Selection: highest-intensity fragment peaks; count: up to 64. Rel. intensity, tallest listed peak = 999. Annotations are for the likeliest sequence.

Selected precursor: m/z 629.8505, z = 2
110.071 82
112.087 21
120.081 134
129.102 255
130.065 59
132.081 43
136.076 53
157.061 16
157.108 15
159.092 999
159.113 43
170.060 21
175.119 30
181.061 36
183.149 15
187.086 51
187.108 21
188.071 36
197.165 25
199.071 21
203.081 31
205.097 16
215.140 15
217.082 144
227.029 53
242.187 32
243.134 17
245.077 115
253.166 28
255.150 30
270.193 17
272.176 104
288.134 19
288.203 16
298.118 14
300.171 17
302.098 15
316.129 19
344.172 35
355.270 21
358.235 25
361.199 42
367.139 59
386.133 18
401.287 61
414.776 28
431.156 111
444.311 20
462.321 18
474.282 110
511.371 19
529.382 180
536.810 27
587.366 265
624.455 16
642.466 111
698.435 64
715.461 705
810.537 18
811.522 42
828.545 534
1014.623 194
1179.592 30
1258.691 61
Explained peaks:
- 112.087: imm R-NH3
- 159.092: imm W
- 187.086: y1-H2O
- 205.097: y1
- 217.082: a2
- 242.187: internal IK
- 245.077: b2
- 270.193: internal LR
- 272.176: internal WI-CO
- 288.134: internal EW-CO
- 298.118: internal EW-H2O
- 300.171: internal WI
- 316.129: internal EW
- 344.172: y2-NH3
- 355.270: internal IKI
- 358.235: y5++
- 361.199: y2
- 414.776: y6++
- 431.156: b3
- 474.282: y3
- 511.371: internal KILR
- 587.366: y4
- 698.435: y5-NH3
- 715.461: y5
- 811.522: y6-NH3
- 828.545: y6
- 1014.623: y7
- 1258.691: p
Sequences that fit:
  DEWIKILRW (0.99)
PTMs: none
Elemental formula: C61H91N15O14
Calculated mass: 1257.6870 Da
Precursor mass error: -0.4 ppm
Share of listed intensity explained: 70%
Measured neutral mass: 1257.686 Da

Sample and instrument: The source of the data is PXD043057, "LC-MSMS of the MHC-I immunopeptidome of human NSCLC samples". The sample under study is from Homo sapiens. Experimental condition: material: lung tumor tissue; clinical group: non-small cell lung carcinoma; extract: MHC class I immunoprecipitation (W6/32), eluted peptides. The workflow contained no protease digestion step. Acquisition was done on orbitrap.